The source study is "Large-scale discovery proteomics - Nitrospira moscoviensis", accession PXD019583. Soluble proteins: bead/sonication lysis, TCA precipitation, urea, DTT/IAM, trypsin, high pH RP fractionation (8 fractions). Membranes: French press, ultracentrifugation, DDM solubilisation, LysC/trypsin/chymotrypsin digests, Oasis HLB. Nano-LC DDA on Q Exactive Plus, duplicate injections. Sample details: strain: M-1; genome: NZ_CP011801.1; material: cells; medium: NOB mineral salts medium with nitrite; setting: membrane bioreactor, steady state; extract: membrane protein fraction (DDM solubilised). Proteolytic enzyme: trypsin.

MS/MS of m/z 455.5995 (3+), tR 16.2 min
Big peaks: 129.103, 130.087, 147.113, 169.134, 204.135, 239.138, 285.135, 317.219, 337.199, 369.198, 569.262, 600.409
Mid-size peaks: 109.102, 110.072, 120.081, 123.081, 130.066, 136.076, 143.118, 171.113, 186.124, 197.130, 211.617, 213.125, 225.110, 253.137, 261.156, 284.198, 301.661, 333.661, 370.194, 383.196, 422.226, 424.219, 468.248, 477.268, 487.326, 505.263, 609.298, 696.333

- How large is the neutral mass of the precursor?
  1363.777 Da, from (m/z − 1.00728) × 3.

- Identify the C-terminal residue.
  Lysine (K)

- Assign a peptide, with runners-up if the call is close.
  HRAGM[Oxidation]PVLGILGK (prob. 99%)

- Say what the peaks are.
  imm. H 110.072, y1-H2O 129.103, y1-NH3 130.087, int. LG-CO 143.118, y1 147.113, int. PV-CO 169.134, int. LG 171.113, y2-H2O 186.124, int. PV 197.130, y2 204.135, b4++ 211.617, int. LGI 284.198, b5++ 285.135, y3 317.219, b6++ 333.661, b7++ 383.196, b4 422.226, b9++ 468.248, y5 487.326, b5-CH4SO 505.263, b5 569.262, y6 600.409

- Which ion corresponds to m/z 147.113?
  That's y1 at m/z 147.113, in other words the last residue (K), charge 1+.

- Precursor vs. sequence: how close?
  Using the theoretical m/z of 455.5992, one obtains an error of +0.6 ppm.

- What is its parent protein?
  Putative Nitrite oxidoreductase, alpha subunit (NITMOv2_4534, A0A0K2GIY8), residues 224 to 236 (other genes whose proteins hold it: 2).

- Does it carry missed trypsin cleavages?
  Total missed: 1 (after R2).